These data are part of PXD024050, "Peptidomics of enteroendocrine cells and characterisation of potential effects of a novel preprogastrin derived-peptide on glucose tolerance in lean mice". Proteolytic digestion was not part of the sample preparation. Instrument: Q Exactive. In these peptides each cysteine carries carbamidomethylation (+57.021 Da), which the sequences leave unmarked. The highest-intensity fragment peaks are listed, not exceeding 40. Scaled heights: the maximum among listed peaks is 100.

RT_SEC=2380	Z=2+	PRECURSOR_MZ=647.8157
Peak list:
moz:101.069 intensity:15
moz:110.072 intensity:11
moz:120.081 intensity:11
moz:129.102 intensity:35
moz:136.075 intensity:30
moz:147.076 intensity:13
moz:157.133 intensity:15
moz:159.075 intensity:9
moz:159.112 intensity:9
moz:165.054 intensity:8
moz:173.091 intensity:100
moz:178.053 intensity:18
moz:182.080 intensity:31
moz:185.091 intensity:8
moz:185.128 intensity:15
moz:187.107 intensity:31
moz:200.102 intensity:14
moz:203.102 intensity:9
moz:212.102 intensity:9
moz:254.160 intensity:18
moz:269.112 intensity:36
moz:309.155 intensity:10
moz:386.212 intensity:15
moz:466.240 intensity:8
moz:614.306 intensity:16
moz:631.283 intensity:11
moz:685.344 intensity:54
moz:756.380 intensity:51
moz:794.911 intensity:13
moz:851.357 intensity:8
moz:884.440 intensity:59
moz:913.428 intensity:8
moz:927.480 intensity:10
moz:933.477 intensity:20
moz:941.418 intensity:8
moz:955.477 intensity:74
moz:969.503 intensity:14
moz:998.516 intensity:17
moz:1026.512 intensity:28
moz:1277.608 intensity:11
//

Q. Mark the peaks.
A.
182.080	y1 +Y
269.112	y2 +S
386.212	b3 +RTQ
614.306	b5 +PM
685.344	b6 +A
756.380	b7 +A
884.440	b8 +Q
955.477	b9 +A
1026.512	b10 +A
466.240	b4-17
927.480	a9
998.516	a10
159.075	int. AS
200.102	int. AQ
101.069	immonium Q
136.075	immonium Y

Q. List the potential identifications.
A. {"RTQPMAAQAASY": 0.99}

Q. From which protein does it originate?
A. RNA-binding protein 14 (Rbm14, Q8C2Q3), residues 262 to 273.

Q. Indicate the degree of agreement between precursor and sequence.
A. Referenced to the computed m/z of 647.8141, the error is +2.5 ppm.